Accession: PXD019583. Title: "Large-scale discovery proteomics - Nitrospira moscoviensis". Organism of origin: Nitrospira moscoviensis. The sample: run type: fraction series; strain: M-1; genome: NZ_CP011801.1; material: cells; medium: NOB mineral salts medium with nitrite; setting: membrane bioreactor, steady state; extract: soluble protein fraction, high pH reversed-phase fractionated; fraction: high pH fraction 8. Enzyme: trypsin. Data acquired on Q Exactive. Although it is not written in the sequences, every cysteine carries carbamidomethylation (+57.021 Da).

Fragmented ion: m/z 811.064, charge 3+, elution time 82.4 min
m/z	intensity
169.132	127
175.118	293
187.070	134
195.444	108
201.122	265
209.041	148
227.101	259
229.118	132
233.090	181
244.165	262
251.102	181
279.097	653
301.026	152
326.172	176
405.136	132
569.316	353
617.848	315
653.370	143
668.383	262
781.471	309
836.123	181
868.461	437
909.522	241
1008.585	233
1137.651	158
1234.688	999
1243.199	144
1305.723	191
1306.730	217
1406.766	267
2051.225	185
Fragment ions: 175.118 y1, 569.316 y5, 668.383 y6, 781.471 y7, 909.522 y8, 1008.585 y9, 1137.651 y10, 1234.688 y11, 617.848 y11 2+, 1305.723 y12, 653.370 y12 2+, 1406.766 y13, 279.097 b2, 251.102 a2, 187.070 int. GE, 201.122 int. LS, 227.101 int. PE, 229.118 int. DL, 326.172 int. PEV, 1306.730 y12 isotope
Proposed peptide: YDLSSGECLTAPEVQLVSHAVR
Probability: 99%
Alternative assignments: nothing close
Calculated monoisotopic mass: 2430.1849 Da; Explained intensity: 74%; Bond coverage: 11 of 21; Source protein: Rieske domain-containing protein (NITMOv2_1647, A0A088N9K0); Protein positions: 261-282; Protein's organism: Nitrospira moscoviensis; Measured neutral mass: 2430.170 Da